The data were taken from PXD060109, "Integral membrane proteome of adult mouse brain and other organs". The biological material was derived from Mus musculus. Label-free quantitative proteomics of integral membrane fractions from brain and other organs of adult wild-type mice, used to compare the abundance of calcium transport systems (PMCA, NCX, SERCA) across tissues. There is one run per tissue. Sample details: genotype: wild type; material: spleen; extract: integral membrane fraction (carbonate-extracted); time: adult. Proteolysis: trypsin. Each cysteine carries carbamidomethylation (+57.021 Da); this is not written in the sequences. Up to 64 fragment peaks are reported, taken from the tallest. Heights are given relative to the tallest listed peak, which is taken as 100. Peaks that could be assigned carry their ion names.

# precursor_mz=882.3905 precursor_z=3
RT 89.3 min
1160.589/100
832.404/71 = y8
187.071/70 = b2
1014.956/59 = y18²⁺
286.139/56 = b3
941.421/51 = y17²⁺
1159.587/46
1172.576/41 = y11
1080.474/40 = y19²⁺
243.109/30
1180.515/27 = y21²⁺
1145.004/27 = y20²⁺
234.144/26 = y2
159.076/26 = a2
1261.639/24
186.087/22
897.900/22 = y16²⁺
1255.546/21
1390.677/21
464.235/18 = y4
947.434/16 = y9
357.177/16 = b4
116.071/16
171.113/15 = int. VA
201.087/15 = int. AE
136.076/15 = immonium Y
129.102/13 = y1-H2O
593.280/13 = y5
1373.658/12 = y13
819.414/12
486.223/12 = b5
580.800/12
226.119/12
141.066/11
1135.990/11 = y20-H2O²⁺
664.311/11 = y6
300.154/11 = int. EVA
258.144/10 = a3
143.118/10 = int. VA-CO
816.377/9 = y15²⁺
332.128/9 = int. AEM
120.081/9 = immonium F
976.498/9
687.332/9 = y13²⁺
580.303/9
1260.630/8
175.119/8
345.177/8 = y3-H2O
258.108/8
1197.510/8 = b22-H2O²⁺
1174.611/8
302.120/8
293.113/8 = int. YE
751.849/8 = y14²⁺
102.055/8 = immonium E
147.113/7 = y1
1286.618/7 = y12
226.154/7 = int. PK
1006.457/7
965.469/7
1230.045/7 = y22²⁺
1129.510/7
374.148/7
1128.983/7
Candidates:
1. GEVAEMFSYEESNPKDPAAETESK, probability 99%
Mods: none
Elemental formula: C112H169N27O45S
Explained intensity: 66%
Cleavages seen: 19 of 23
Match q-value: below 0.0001
Organism: Mus musculus
Precursor neutral mass: 2644.150 Da